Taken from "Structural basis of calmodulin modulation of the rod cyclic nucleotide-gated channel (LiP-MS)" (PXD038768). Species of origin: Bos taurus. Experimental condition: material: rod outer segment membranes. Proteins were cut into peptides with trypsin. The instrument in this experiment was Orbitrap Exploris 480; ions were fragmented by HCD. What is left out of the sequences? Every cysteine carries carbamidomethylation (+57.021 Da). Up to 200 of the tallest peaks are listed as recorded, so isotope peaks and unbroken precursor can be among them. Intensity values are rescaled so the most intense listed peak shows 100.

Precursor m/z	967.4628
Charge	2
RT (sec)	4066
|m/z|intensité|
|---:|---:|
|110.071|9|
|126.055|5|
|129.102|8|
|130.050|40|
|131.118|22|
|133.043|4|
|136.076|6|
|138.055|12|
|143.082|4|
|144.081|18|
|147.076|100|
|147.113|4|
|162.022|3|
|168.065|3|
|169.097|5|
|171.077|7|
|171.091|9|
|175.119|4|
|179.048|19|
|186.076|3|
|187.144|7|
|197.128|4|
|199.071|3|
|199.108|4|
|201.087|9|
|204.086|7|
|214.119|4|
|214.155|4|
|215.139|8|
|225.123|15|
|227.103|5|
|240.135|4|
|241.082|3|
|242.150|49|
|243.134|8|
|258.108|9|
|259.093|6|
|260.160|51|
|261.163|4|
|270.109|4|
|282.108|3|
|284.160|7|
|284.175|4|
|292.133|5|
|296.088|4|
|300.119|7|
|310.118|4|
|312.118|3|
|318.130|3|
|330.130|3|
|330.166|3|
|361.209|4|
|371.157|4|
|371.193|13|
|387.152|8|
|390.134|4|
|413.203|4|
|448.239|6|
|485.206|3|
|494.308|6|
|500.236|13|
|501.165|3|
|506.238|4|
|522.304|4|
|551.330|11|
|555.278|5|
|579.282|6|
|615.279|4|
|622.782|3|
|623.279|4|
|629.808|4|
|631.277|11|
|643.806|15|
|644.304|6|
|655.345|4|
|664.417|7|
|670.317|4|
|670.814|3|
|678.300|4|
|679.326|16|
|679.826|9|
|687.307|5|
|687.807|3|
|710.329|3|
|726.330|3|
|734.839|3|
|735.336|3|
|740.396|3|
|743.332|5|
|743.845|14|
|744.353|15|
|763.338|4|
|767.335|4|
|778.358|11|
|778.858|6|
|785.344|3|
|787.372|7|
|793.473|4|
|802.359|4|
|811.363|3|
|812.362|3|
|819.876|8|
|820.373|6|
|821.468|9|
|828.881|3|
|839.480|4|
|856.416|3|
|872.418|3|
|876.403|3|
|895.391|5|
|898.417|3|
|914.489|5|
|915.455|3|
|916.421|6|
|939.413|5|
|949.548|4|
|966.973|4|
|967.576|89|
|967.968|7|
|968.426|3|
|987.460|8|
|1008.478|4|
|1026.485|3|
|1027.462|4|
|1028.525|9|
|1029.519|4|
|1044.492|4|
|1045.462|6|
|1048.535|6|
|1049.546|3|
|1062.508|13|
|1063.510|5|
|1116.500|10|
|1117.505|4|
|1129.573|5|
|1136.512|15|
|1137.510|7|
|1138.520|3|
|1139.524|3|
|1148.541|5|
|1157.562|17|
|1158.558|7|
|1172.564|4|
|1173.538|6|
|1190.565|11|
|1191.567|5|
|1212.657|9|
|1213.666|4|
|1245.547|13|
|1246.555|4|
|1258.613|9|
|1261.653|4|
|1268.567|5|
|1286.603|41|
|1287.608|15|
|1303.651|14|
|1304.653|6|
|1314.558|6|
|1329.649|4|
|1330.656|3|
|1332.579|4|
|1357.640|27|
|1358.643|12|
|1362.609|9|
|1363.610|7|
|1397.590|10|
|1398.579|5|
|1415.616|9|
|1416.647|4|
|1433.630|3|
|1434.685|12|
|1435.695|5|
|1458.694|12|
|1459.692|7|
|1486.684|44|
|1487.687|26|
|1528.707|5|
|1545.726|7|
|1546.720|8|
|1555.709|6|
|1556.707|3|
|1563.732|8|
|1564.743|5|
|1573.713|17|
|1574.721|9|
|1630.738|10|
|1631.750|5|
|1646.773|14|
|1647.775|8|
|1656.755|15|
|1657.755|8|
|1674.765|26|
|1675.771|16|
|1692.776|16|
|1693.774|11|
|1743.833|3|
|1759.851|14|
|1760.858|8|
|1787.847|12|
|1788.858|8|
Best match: LQEEMLQREEAESTLQ - near certain
PTMs: none
Formula: C79H132N22O32S
Calculated mass: 1932.9099 Da
Error: +0.6 ppm
Matched intensity: 60%
Protein match: Vimentin (VIM, P48616)
Protein positions: 189-204
Species: Bos taurus
Precursor neutral mass: 1932.911 Da
Peak identities: {"130.050": "y1-NH3", "147.076": "y1", "187.144": "internal TL-CO", "197.128": "internal TL-H2O", "201.087": "internal EA", "214.155": "a2", "215.139": "internal TL", "225.123": "b2-NH3", "241.082": "internal EE-H2O", "242.150": "b2", "243.134": "y2-NH3", "258.108": "internal QE", "259.093": "internal EE", "260.160": "y2", "261.163": "y2 isotope", "300.119": "internal EST-H2O", "312.118": "internal EEA-H2O", "318.130": "internal EST", "330.130": "internal EEA", "361.209": "y3", "371.193": "b3", "387.152": "internal QEE", "390.134": "internal EEM", "448.239": "y4", "500.236": "b4", "579.282": "b9++", "631.277": "b5", "643.806": "b10++", "644.304": "b10++ isotope", "670.317": "b11-H2O++", "670.814": "b11-H2O++ isotope", "679.326": "b11++", "679.826": "b11++ isotope", "734.839": "b12-H2O++", "735.336": "b12-NH3++", "743.845": "b12++", "744.353": "b6", "778.358": "b13-H2O++", "778.858": "b13-H2O++ isotope", "828.881": "b14-H2O++", "872.418": "b7", "1028.525": "b8", "1029.519": "b8 isotope", "1044.492": "y9-H2O", "1062.508": "y9", "1063.510": "y9 isotope", "1129.573": "a9", "1157.562": "b9", "1158.558": "b9 isotope", "1172.564": "y10-H2O", "1173.538": "y10-NH3", "1190.565": "y10", "1191.567": "y10 isotope", "1258.613": "a10", "1286.603": "b10", "1287.608": "b10 isotope", "1303.651": "y11", "1304.653": "y11 isotope", "1329.649": "a11", "1330.656": "a11 isotope", "1357.640": "b11", "1358.643": "b11 isotope", "1434.685": "y12", "1435.695": "y12 isotope", "1458.694": "a12", "1459.692": "a12 isotope", "1486.684": "b12", "1487.687": "b12 isotope", "1545.726": "y13-H2O", "1546.720": "y13-H2O isotope", "1555.709": "b13-H2O", "1556.707": "b13-H2O isotope", "1563.732": "y13", "1564.743": "y13 isotope", "1573.713": "b13", "1574.721": "b13 isotope", "1646.773": "a14", "1647.775": "a14 isotope", "1656.755": "b14-H2O", "1657.755": "b14-H2O isotope", "1674.765": "b14", "1675.771": "b14 isotope", "1692.776": "y14", "1693.774": "y14 isotope", "1759.851": "a15", "1760.858": "a15 isotope", "1787.847": "b15", "1788.858": "b15 isotope"}